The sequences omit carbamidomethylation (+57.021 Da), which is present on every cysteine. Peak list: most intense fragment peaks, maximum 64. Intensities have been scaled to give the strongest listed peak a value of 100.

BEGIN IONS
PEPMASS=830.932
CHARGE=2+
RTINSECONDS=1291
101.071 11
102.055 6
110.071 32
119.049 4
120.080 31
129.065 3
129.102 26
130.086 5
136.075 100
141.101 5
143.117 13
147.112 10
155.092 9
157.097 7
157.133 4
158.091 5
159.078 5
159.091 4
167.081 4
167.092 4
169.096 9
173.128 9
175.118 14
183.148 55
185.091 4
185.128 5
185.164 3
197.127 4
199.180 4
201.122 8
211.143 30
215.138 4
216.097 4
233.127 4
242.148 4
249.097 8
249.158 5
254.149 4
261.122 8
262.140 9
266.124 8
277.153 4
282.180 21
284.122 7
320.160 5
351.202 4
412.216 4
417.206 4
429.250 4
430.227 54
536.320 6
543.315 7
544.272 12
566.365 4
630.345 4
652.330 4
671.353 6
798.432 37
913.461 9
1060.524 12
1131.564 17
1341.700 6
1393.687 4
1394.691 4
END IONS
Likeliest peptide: GVYPIAFDPASLPADK (confident)
PTMs: none
Chemical formula: C78H117N17O23
Calculated mass: 1659.8508 Da
Explained intensity: 73%
Backbone bonds with an ion: 12 of 15
Measured neutral mass: 1659.849 Da
Assignments: 120.080 imm(F); 129.102 a2; 130.086 y1-NH3; 136.075 imm(Y); 141.101 PA-CO internal; 147.112 y1; 157.097 b2; 157.133 IA-CO internal; 169.096 PA internal; 173.128 SL-CO internal; 183.148 PI-CO internal; 185.128 IA internal; 201.122 SL internal; 211.143 PI internal; 233.127 YP-CO internal; 261.122 YP internal; 262.140 y2; 282.180 PIA internal; 284.122 DPA internal; 320.160 b3; 412.216 y4-H2O; 417.206 b4; 429.250 PIAF internal; 430.227 y4; 543.315 y5; 544.272 PIAFD internal; 630.345 y6; 671.353 y13++; 798.432 y8; 913.461 y9; 1060.524 y10; 1131.564 y11; 1341.700 y13

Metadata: The digest was prepared with trypsin. The instrument in this experiment was Q Exactive HF; ions were fragmented by HCD.